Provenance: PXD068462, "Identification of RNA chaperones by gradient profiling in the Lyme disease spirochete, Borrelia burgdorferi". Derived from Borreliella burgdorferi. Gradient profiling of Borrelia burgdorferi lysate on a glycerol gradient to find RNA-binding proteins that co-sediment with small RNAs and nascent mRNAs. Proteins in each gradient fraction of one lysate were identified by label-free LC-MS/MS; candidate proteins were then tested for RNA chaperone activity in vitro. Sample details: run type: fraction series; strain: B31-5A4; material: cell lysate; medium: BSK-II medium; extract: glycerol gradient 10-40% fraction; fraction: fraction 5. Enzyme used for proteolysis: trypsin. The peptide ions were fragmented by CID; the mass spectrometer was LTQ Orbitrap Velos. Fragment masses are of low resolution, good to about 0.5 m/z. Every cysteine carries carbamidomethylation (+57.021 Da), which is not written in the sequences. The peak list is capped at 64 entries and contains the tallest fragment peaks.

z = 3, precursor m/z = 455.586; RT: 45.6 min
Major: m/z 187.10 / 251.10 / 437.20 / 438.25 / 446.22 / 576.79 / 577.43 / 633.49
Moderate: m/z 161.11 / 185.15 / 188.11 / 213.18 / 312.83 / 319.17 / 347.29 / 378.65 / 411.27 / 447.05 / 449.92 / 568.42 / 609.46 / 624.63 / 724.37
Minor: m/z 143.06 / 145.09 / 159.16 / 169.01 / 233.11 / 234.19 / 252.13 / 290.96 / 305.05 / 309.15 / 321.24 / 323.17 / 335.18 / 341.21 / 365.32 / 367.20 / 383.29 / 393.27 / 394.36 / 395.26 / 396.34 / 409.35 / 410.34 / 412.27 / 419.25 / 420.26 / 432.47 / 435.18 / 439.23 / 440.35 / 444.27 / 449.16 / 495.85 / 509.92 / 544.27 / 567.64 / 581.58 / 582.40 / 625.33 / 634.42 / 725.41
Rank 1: VLKDGQDYVISK
Estimated probability: 0.99
Modifications: none | Formula: C61H101N15O20 | Calculated mass: 1363.7347 Da | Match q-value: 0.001 | Protein's organism: Borreliella burgdorferi | Precursor neutral mass: 1363.736 Da
Explained peaks: 347.29 = y3 | 446.22 = y4 | 609.46 = y5 | 724.37 = y6 | 576.79 = y10++ | 633.49 = y11++ | 213.18 = b2 | 341.21 = b3 | 321.24 = b6++ | 185.15 = a2 | 447.05 = y4 iso1 | 725.41 = y6 iso1